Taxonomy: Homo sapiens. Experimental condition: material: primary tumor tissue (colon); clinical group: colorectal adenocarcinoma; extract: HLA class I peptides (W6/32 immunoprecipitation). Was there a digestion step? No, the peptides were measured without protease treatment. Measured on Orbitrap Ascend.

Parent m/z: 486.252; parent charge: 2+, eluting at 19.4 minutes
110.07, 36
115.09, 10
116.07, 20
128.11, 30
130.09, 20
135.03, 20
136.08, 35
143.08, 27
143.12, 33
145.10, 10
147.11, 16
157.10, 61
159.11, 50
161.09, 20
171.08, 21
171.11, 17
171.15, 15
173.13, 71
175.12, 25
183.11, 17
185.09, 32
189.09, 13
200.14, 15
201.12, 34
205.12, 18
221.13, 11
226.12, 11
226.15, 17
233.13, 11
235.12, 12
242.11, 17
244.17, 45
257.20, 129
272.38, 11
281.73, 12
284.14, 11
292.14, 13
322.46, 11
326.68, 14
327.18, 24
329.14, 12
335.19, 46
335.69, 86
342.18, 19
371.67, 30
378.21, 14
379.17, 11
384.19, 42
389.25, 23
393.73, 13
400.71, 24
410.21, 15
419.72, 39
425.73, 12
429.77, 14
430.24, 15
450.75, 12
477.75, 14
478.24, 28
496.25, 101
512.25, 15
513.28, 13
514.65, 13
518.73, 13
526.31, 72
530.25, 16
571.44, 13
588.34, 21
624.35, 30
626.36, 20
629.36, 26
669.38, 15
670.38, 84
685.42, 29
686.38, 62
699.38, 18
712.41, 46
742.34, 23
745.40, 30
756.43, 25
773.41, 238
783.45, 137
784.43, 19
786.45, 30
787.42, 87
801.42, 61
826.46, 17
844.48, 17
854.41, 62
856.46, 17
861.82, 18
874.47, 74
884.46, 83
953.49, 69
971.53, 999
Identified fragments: 205.12 = y2, 342.18 = y3, 496.25 = y5, 624.35 = y6, 787.42 = y7, 884.46 = y8, 185.09 = b2, 384.19 = b7++, 854.41 = b8, 478.24 = y5-H2O, 157.10 = a2, 110.07 = immonium H, 136.08 = immonium Y
Leading candidate: SPYKPGHSV
Estimated confidence: 99%
PTMs: none
Theoretical neutral mass: 970.4872 Da
Intensity explained: 15%
Backbone bonds with an ion: 7 of 8
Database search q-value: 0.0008
Precursor neutral mass: 970.489 Da
Another precursor seems to contribute: STASVHTLR, 2+, precursor 486.27. Ions: 175.12 = y1, 189.09 = b2, 389.25 = y3, 526.31 = y4, 712.41 = y6, 783.45 = y7